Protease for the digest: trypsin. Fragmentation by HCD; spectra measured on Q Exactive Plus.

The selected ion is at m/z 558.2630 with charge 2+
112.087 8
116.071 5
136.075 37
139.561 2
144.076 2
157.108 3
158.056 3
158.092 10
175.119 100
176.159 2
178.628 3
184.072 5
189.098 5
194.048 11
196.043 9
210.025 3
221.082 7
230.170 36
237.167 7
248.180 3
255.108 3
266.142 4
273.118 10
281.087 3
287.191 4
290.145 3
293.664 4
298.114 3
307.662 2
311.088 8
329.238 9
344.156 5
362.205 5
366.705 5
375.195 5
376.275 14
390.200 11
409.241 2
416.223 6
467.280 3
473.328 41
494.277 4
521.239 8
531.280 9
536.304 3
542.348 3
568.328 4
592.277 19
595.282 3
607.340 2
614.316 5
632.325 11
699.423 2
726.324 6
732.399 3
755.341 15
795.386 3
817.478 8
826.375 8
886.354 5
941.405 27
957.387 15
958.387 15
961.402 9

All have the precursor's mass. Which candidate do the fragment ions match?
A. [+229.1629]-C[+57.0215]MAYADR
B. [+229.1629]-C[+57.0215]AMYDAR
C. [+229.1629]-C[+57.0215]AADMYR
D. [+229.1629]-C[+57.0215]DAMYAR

A; [+229.1629]-C[+57.0215]MAYADR. The b and y ion matches total 10 for A, 6 for B, 4 for C and 4 for D.

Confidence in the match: 99%
Peak identities:
- immonium R-NH3, 112.087
- immonium Y, 136.075
- y1-H2O+, 157.108
- y1-NH3+, 158.092
- y1+, 175.119
- cleaved tag, 230.170
- y2-NH3+, 273.118
- y2+, 290.145
- y3-NH3+, 344.156
- a1+, 362.205
- b1+, 390.200
- b2+, 521.239
- b3+, 592.277
- y5+, 595.282
- y6+, 726.324
- b4+, 755.341
- b5+, 826.375
- b6+, 941.405